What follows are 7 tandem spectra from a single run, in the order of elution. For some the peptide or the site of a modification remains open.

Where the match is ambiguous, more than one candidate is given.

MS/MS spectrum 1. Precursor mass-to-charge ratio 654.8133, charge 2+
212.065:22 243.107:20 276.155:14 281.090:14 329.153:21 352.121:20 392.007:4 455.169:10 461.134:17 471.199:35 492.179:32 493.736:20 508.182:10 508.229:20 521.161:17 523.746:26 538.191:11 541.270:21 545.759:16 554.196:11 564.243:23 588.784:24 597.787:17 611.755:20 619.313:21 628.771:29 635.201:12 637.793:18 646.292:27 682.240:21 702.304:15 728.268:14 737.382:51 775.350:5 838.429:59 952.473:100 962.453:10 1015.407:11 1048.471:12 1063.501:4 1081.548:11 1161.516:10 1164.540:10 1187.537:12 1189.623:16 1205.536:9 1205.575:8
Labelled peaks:
ion	m/z
y2 +EK	276.155
y7	737.382
y8 +T	838.429
y9 +N	952.473
y11^2 +NQ	597.787
b4	471.199
y10-NH3	1063.501
y11-H2O^2	588.784
b2-NH3	212.065
a3	329.153
prec-NH3^2	646.292
internal NQ	243.107
Best candidate: NNQNTGGAYIEK, probability 90%
Monoisotopic mass: 1307.6106 Da

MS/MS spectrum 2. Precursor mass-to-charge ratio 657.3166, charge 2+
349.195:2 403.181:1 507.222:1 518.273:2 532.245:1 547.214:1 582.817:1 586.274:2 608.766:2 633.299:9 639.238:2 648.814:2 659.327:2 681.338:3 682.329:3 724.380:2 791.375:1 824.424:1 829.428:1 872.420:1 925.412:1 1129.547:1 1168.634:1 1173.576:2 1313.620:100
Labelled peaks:
ion	m/z
y6	681.338
b4	518.273
b5 +D	633.299
b7 +GT	791.375
prec-NH3^2	648.814
prec	1313.620
Best candidate: RFDVDGTYNAR, probability 90%
Monoisotopic mass: 1312.6160 Da

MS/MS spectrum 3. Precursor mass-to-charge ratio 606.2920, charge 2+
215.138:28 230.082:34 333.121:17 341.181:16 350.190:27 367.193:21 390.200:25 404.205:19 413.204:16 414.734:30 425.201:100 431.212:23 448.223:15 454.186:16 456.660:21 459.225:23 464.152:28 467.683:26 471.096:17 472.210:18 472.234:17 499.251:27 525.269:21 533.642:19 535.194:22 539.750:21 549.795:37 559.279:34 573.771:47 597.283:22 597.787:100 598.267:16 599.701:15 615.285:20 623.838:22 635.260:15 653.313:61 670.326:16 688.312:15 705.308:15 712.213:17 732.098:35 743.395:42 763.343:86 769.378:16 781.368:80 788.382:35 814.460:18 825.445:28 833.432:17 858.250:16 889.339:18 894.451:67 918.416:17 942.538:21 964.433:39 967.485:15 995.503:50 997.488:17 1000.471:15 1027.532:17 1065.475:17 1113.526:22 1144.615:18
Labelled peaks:
ion	m/z
y3 +YDK	425.201
y5 +EV	653.313
y6 +Q	781.368
y7 +I	894.451
y8 +T	995.503
b4	431.212
b5 +Q	559.279
b6 +E	688.312
b9 +VYD	1065.475
b4-H2O	413.204
b7-H2O	769.378
prec-H2O^2	597.283
Best candidate: TDTIQEVYDK, probability 99%
Monoisotopic mass: 1210.5717 Da

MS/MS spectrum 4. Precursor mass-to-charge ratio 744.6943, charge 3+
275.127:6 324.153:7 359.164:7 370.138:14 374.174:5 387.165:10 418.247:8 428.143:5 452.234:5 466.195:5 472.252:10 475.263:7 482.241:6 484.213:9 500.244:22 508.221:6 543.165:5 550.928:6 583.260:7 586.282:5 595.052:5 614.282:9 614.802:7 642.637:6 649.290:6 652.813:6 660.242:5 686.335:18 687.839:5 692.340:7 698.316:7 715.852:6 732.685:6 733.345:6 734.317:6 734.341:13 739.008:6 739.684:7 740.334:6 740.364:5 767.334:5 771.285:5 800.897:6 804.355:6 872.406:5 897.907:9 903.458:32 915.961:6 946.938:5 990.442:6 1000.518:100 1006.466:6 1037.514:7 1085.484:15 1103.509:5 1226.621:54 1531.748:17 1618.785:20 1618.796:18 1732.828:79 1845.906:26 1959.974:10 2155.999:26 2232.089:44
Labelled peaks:
ion	m/z
y3 +DKR	418.247
y4 +G	475.263
y8	903.458
y8^2	452.234
y9 +P	1000.518
y11 +PE	1226.621
y13^2 +GF	715.852
y14 +T	1531.748
y15 +S	1618.785
y16 +N	1732.828
y17 +I	1845.906
y18 +N	1959.974
y19^2 +N	1037.514
b4	387.165
b5 +I	500.244
b6 +N	614.282
b10	1006.466
b11 +P	1103.509
y6-NH3	692.340
y15-H2O^2	800.897
b4-NH3	370.138
b5-H2O	482.241
b11-H2O	1085.484
a4	359.164
a5	472.252
prec-NH3^3	739.008
internal PEP	324.153
Best candidate: SANNINSTGFPEPPPYAGDKR, probability 99%
Monoisotopic mass: 2231.0607 Da
Species: Flavobacterium johnsoniae

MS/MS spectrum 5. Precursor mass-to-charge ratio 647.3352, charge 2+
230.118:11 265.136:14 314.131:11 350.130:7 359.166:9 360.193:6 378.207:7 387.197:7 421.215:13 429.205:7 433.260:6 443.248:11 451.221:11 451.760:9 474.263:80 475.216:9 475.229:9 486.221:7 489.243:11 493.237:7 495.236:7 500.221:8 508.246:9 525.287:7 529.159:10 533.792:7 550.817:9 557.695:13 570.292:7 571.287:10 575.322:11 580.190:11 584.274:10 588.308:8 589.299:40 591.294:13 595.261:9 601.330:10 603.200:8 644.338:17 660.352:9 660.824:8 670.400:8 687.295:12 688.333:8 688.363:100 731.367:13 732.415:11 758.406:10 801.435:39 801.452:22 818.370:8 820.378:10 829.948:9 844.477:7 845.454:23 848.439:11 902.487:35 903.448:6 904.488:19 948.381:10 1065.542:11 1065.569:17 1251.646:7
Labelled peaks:
ion	m/z
y4	474.263
y5 +D	589.299
y6 +V	688.363
y7 +I	801.452
y8 +T	902.487
y8^2	451.760
y9 +Y	1065.569
b4	493.237
y3-NH3	360.193
y5-H2O	571.287
y8-NH3^2	443.248
b4-H2O	475.216
b5-H2O	588.308
internal YTI	378.207
Best candidate: EVYTIVDPTTR, probability 99%
Monoisotopic mass: 1292.6612 Da
Species: Flavobacterium johnsoniae

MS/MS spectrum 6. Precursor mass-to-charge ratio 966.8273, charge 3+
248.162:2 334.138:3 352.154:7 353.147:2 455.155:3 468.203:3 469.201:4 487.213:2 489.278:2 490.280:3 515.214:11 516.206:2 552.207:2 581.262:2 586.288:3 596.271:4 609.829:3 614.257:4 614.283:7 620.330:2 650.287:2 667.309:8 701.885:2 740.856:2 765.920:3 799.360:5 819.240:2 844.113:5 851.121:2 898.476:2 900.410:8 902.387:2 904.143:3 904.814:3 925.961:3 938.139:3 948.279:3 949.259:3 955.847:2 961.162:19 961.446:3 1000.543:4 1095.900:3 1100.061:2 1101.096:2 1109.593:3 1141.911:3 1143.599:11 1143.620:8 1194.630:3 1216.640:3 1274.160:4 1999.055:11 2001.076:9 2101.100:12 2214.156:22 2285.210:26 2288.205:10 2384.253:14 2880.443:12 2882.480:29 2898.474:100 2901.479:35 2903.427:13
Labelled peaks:
ion	m/z
y4	489.278
y11	1216.640
y19	1999.055
y21 +NT	2214.156
y22 +A	2285.210
y23 +V	2384.253
y24^2 +Y	1274.160
b3 +STY	352.154
b4 +Y	515.214
b5 +V	614.283
b7 +AN	799.360
b8 +T	900.410
b18^2	925.961
y5-H2O	586.288
b3-H2O	334.138
b5-H2O	596.271
b6-H2O	667.309
prec-NH3^3	961.162
prec	2898.474
Best candidate: STYYVANTPASTLQGKPAMVITDGKER, probability 90%
Monoisotopic mass: 2897.4593 Da
Species: Flavobacterium johnsoniae

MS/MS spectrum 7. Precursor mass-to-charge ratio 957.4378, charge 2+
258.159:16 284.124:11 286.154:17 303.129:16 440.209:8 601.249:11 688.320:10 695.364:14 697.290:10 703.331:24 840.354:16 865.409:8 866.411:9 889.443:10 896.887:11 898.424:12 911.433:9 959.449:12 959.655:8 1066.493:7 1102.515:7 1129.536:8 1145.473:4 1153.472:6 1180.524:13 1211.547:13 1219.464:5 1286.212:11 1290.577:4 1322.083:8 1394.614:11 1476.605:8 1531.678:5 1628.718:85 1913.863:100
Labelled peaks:
ion	m/z
y6	703.331
y15	1531.678
y16 +P	1628.718
b2 +WV	286.154
b12	1211.547
b13-H2O	1290.577
a2	258.159
prec	1913.863
internal PGE	284.124
Best candidate: WVPGEGGGDVWAPENTDK, probability 60%

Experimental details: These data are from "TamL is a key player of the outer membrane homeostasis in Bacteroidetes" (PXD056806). Sample origin: Flavobacterium johnsoniae. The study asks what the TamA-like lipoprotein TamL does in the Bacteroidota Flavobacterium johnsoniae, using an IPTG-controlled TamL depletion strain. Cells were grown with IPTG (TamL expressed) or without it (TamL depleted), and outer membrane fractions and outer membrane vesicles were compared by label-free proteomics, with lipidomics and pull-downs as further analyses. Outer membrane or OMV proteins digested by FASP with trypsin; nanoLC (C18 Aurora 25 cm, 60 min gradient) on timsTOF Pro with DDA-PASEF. Digestion enzyme: trypsin. Recorded on timsTOF Pro.